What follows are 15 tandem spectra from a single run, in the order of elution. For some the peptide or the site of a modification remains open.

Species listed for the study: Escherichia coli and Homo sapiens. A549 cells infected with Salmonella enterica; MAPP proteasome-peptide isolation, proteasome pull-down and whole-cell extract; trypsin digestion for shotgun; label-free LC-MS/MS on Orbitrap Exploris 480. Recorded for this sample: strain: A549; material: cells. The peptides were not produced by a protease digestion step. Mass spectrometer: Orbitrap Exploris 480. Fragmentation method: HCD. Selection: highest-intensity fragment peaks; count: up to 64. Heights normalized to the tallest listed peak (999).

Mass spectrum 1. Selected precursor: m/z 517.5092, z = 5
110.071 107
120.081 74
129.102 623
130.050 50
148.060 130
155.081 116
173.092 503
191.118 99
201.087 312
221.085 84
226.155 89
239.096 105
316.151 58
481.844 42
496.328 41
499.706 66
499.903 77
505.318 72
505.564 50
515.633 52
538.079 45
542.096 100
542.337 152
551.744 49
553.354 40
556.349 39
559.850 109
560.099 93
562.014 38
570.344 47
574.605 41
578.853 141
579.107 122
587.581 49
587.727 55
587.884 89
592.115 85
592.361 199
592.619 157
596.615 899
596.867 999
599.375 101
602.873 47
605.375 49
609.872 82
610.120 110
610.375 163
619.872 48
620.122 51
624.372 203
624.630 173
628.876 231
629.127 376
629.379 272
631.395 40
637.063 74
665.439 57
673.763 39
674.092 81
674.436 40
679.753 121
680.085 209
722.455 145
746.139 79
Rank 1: none found

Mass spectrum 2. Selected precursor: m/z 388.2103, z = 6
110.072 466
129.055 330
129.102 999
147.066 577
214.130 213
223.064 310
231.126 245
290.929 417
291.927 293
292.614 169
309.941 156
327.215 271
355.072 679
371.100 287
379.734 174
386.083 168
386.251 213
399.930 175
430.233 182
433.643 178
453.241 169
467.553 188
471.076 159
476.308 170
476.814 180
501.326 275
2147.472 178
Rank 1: unknown

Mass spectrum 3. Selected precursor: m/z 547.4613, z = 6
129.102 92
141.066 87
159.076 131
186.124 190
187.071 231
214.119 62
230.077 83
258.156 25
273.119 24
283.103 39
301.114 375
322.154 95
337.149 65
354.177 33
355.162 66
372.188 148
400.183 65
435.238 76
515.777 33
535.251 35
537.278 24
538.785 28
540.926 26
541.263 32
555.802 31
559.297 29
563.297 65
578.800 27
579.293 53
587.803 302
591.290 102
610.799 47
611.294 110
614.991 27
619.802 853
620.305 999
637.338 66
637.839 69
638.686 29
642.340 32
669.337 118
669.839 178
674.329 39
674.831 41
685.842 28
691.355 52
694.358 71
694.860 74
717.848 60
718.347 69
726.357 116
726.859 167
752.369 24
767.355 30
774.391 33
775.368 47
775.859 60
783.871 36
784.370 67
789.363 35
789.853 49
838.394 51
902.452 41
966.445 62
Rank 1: not identified

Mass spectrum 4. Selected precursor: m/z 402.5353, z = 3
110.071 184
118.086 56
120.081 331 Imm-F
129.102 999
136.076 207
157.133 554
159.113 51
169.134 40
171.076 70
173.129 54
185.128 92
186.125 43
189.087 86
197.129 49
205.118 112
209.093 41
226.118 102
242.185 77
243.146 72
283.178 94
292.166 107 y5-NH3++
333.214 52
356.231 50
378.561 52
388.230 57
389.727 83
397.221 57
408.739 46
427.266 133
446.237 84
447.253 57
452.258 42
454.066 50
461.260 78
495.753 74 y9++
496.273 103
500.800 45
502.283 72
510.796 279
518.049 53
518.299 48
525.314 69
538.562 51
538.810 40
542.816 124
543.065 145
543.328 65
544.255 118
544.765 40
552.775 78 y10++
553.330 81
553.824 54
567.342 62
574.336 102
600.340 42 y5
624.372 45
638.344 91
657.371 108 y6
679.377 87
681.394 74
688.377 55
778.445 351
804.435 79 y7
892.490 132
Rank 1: TNGEFGKRPAE
Confidence in the match: 0.90
Bonds covered: 5 of 10
Another precursor seems to contribute: ALKNPGKYKSV, 3+, precursor 402.24. Ions: y1 118.086 | b2 185.128 | y2 205.118 | y3 333.214 | b4 427.266 | y4 496.273 | y5 624.372 | y6 681.394 | y7 778.445 | y8 892.490

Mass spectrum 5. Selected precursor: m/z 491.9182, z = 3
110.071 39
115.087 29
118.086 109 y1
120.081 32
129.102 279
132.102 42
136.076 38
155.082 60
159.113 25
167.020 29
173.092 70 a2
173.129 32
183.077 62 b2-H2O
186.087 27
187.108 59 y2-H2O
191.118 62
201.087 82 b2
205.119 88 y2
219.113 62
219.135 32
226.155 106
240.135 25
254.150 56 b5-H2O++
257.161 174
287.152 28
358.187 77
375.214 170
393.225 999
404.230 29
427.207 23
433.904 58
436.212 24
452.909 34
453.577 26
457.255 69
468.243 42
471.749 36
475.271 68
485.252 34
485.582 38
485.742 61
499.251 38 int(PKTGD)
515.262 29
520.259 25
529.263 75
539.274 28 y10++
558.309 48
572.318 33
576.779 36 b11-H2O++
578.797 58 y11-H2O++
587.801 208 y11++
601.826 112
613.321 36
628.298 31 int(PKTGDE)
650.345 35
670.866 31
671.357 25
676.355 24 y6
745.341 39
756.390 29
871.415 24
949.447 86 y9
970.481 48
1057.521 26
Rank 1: EAVPKTGDEKDVSV
Confidence in the match: 0.99
Bonds covered: 7 of 13

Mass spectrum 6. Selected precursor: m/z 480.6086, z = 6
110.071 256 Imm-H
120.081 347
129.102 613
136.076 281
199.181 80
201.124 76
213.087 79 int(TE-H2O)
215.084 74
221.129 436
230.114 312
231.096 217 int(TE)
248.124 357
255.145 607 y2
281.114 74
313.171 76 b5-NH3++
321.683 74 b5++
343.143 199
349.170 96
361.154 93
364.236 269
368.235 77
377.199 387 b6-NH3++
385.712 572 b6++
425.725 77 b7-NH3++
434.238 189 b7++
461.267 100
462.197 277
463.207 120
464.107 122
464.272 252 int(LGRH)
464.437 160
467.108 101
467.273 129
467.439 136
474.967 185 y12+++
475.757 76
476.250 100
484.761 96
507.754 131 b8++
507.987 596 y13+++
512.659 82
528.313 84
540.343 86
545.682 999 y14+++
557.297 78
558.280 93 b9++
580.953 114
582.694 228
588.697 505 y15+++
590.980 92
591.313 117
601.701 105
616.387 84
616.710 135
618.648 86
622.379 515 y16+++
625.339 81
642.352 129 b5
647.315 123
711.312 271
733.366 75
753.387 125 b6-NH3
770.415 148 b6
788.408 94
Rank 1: KERLDQPM[+15.9949]TEIVSRVSKRKLGRHV
Confidence in the match: 0.90
Bonds covered: 9 of 23

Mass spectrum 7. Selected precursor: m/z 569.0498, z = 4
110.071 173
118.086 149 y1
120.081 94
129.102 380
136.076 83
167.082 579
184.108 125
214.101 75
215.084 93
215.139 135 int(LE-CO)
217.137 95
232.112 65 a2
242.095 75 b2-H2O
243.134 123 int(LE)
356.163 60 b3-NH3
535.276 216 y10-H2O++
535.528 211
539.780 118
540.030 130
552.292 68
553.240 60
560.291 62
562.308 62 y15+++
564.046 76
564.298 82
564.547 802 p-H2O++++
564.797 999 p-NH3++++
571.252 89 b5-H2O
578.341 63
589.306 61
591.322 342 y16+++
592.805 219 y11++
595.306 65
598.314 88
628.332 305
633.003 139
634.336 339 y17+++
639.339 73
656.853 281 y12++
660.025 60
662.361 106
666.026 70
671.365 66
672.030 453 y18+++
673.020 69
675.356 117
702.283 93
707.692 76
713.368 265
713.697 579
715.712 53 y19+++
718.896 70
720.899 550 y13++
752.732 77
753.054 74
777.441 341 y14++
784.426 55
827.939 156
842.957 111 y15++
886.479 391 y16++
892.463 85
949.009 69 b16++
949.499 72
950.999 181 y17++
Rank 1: QMLESMIKKPRPTRAEGSDV
Confidence in the match: 0.99
Bonds covered: 11 of 19

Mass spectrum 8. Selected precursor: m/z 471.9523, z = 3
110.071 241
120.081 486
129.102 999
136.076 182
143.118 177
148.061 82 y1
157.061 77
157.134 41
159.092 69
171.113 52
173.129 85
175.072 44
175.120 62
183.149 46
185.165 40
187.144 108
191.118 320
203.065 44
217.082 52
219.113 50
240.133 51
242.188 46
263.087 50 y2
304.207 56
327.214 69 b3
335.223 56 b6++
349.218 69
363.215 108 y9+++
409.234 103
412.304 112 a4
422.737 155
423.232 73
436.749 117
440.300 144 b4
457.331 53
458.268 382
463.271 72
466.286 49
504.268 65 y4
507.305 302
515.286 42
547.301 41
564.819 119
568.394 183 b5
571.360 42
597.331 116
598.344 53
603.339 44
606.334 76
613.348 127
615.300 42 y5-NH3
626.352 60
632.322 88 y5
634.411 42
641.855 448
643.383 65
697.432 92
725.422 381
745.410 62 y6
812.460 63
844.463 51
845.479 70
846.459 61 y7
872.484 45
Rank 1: RGLLKTLQKLDE
Confidence in the match: 0.90
Bonds covered: 8 of 11

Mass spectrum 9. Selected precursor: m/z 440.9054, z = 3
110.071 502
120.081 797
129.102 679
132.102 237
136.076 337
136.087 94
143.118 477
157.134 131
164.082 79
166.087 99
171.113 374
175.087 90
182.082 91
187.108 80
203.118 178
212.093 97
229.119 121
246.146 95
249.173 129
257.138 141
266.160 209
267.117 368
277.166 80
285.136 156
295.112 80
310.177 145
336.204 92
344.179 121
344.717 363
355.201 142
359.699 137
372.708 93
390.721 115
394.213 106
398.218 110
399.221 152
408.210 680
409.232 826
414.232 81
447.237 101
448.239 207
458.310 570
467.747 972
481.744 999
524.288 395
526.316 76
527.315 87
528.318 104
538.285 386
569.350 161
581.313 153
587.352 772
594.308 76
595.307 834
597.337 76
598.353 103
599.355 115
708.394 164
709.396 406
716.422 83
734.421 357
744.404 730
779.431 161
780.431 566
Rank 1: unassigned

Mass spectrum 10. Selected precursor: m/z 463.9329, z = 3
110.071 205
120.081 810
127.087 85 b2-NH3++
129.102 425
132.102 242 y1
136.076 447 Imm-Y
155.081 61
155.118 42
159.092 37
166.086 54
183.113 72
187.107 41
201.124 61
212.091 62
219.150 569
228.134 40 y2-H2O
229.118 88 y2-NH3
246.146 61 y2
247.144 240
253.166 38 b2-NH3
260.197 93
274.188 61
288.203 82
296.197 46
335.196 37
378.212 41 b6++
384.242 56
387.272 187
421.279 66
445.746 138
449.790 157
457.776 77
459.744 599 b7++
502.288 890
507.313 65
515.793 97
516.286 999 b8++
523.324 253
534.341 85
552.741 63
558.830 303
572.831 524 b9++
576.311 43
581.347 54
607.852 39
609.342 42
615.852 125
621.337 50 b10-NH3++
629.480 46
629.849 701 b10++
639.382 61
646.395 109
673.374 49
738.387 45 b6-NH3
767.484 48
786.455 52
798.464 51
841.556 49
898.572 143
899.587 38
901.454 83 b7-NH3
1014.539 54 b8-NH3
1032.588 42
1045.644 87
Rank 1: LREERAYILNL
Confidence in the match: 0.98
Bonds covered: 5 of 10

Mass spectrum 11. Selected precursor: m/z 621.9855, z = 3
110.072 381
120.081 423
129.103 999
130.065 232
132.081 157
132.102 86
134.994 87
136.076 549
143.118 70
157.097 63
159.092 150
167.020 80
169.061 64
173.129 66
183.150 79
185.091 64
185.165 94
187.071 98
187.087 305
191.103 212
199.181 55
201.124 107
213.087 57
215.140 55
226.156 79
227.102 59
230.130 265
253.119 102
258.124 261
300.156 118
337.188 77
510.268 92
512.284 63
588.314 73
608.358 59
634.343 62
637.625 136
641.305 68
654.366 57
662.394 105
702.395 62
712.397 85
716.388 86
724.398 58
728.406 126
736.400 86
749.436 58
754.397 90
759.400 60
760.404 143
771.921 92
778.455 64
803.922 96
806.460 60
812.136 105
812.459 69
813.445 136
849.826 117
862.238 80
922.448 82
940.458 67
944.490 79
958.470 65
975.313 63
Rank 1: unknown

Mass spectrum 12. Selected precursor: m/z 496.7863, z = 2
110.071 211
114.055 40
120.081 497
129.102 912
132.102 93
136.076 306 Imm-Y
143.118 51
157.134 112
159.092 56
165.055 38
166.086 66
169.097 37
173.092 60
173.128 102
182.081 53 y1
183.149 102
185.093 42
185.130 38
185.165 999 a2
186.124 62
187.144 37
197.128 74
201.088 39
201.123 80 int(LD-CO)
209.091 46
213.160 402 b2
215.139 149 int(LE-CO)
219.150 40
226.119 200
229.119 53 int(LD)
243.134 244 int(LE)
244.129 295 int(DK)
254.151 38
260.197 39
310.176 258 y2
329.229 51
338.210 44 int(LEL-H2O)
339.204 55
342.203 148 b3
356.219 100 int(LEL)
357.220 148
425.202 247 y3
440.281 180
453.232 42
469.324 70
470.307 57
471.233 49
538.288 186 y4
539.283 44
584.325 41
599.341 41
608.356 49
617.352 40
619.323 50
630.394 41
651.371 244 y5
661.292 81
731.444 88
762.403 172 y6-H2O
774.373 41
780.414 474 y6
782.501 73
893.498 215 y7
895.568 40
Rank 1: VLELLDKY
Confidence in the match: 0.99
Bonds covered: 7 of 7

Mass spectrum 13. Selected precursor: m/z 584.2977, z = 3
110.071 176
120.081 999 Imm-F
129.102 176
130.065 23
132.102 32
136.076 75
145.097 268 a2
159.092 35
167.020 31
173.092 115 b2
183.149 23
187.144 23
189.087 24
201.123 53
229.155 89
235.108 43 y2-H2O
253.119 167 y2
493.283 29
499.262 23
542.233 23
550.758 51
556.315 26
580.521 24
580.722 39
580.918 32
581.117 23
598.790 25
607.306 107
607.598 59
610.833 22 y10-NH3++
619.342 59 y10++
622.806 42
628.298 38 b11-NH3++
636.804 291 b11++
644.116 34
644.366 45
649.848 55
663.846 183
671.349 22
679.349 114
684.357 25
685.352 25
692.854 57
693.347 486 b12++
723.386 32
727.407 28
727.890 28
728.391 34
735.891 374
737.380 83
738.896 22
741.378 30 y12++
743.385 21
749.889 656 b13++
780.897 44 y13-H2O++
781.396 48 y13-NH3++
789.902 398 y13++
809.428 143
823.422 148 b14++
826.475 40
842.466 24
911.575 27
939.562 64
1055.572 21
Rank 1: TAPEDTRRICELLFS
Confidence in the match: 0.98
Bonds covered: 7 of 14

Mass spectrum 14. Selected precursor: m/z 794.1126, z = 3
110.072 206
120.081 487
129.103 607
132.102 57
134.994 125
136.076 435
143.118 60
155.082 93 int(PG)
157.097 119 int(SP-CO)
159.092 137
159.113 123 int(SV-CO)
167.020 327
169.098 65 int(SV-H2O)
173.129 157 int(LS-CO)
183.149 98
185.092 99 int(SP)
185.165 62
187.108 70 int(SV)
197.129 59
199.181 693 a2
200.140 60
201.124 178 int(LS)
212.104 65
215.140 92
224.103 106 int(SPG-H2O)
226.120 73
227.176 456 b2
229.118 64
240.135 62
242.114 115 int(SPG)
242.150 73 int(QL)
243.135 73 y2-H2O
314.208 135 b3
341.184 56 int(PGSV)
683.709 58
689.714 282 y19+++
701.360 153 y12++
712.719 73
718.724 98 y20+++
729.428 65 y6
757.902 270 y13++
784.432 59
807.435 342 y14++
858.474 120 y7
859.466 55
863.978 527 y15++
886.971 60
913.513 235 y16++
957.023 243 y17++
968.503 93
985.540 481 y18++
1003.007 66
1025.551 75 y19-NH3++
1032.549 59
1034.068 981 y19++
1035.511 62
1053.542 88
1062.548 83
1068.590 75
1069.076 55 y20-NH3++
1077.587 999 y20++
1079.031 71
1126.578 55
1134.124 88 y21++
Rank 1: LLSPGSVLVLSARNDEALRQLE
Confidence in the match: 0.99
Bonds covered: 12 of 21

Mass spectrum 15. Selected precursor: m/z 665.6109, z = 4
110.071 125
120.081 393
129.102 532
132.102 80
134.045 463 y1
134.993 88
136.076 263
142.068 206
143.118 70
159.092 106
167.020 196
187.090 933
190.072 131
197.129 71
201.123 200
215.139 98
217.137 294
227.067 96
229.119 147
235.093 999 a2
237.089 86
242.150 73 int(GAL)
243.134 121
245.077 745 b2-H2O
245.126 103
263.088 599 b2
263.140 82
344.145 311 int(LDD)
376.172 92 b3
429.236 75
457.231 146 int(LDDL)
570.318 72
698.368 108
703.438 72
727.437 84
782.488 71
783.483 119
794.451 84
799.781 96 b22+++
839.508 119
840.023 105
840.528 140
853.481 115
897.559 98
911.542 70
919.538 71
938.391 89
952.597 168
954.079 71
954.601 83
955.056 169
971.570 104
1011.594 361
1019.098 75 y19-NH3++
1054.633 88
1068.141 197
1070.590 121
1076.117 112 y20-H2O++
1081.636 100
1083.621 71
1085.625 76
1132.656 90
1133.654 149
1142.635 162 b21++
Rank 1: MMLDDLLQLKMIGIKKVQGGALED
Confidence in the match: 0.60
Lower-ranked matches: another sequence or form (confidence 0.40)